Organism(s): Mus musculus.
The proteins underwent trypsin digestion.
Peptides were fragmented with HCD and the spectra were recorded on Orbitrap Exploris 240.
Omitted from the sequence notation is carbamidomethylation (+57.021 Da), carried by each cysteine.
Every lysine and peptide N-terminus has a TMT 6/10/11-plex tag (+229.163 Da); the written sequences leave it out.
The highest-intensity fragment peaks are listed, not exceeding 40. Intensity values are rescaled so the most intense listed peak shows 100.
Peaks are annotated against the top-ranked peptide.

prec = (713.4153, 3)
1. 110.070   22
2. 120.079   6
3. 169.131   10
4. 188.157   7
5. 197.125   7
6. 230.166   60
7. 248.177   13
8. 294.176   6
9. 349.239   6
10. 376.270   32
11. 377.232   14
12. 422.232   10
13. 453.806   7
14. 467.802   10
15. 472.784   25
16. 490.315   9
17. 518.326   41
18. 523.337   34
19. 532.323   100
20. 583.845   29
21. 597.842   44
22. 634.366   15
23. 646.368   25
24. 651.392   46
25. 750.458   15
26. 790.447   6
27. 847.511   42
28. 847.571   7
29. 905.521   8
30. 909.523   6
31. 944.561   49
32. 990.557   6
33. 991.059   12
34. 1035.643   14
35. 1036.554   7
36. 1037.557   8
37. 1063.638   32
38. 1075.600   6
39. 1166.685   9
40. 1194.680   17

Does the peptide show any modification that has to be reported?
The answer is no.

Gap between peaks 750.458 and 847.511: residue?
The step is 97.053; proline (P) has residue mass 97.053 and matches it.

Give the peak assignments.
imm. F 120.079; PV-CO internal 169.131; PV internal 197.125; cleaved tag 230.166; PPV internal 294.176; a1 349.239; y1 376.270; b1 377.232; PPVQ internal 422.232; b4^2 467.802; y6^2 472.784; b2 490.315; y2 523.337; b5^2 532.323; b6^2 597.842; y3-NH3 634.366; b7^2 646.368; y3 651.392; y4 750.458; y5 847.511; b3 847.571; y6 944.561; a5 1035.643; b5 1063.638; y7 1075.600; a6 1166.685; b6 1194.680

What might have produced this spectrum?
FLKSEMPPVQFK
ID confidence: 99%

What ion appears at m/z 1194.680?
m/z 1194.680 is assigned as b6, that is, the first 6 residues (FLKSEM), charge 1+.

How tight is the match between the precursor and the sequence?
Error -15.8 ppm vs. calculated m/z 713.4265.

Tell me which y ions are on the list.
y1, y2, y3, y4, y5, y6 and y7.

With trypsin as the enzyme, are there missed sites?
Cleavage did not occur after K3; the total is 1.